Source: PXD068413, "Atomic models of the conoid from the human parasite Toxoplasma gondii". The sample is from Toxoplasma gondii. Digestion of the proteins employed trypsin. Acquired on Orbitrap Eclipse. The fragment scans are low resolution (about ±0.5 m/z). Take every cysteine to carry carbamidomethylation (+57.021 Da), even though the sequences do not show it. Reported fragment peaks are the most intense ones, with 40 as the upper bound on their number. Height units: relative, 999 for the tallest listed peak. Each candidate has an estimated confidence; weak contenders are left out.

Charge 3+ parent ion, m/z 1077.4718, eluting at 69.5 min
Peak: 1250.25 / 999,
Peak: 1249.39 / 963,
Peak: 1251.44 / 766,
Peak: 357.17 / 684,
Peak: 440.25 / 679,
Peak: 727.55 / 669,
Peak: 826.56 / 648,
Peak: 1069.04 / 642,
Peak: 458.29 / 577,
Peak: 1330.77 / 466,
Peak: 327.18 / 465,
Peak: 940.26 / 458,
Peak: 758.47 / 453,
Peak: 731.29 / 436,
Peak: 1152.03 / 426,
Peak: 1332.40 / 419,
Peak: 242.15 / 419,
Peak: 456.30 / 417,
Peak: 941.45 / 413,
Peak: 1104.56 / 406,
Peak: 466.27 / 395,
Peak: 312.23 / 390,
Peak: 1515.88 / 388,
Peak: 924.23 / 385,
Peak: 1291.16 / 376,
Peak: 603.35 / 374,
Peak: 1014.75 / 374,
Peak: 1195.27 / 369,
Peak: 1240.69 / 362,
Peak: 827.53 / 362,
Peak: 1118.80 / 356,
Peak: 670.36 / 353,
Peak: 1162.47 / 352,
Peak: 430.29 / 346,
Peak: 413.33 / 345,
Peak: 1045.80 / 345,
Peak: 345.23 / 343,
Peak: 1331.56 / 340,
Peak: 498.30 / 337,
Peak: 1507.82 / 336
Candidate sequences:
- ISEAGLYPVCVCDSTANECYDVGTAHVDK [90%]
Modifications: only the fixed ones; Molecular formula: C135H208N36O50S3; Calculated mass: 3229.4002 Da; Mass error: -2.1 ppm; Share of listed intensity explained: 32%; Protein match: Cysteine repeat modular protein B (TGRH88_015880, A0A7J6KC99); Location: 4948-4976; Precursor neutral mass: 3229.394 Da
Fragment assignments: 312.23 b3-H2O, 458.29 b5, 498.30 y4, 670.36 y6, 727.55 y7, 826.56 y8, 827.53 y8 13C, 1104.56 y10, 1249.39 y22²⁺, 1330.77 y23²⁺, 1507.82 y13, 1515.88 y27²⁺